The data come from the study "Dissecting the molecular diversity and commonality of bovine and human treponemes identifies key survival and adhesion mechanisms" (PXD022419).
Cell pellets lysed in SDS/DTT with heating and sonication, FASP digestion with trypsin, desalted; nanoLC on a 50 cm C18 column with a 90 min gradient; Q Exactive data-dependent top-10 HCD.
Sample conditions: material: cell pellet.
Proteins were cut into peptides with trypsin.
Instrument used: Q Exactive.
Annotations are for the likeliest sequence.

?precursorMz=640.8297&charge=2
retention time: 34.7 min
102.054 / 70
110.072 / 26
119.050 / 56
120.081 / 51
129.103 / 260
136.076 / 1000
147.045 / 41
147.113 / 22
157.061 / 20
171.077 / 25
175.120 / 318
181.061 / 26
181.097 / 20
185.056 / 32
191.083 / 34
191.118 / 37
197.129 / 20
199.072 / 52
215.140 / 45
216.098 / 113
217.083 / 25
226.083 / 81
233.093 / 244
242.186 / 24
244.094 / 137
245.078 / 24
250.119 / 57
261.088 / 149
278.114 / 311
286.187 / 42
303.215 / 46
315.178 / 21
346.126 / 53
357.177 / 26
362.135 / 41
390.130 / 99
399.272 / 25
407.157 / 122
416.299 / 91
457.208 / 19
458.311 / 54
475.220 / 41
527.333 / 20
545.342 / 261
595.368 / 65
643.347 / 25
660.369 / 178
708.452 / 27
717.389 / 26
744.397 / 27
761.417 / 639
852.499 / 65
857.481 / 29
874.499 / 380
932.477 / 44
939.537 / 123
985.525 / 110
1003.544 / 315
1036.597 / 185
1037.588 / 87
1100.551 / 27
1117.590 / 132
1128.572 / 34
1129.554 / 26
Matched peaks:
136.076 → Imm-Y
761.417 → y6
874.499 → y7
175.120 → y1
1003.544 → y8
278.114 → b2
545.342 → y4
660.369 → y5
261.088 → b2-NH3
1117.590 → y9
407.157 → b3
985.525 → y8-H2O
390.130 → b3-NH3
416.299 → y3
102.054 → Imm-E
250.119 → a2
346.126 → internal TDE
199.072 → internal TD-H2O
303.215 → y2
215.140 → internal LT
286.187 → y2-NH3
857.481 → y7-NH3
744.397 → y6-NH3
357.177 → internal NEL
217.083 → internal TD
643.347 → y5-NH3
399.272 → y3-NH3
245.078 → internal DE
242.186 → internal LK
197.129 → internal LT-H2O
527.333 → y4-H2O
Candidates, best first:
1. YNELTDELKR [very high, 99%]
Mods: none; Chemical formula: C55H89N15O20; Theoretical neutral mass: 1279.6408 Da; Precursor error: +3.1 ppm; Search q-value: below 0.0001; Observed mass: 1279.645 Da
Another precursor seems to contribute: NEPSGSLHGILR (2+), giving b2 244.094, y4 458.311, y5 595.368, y6 708.452, y9 939.537, y10 1036.597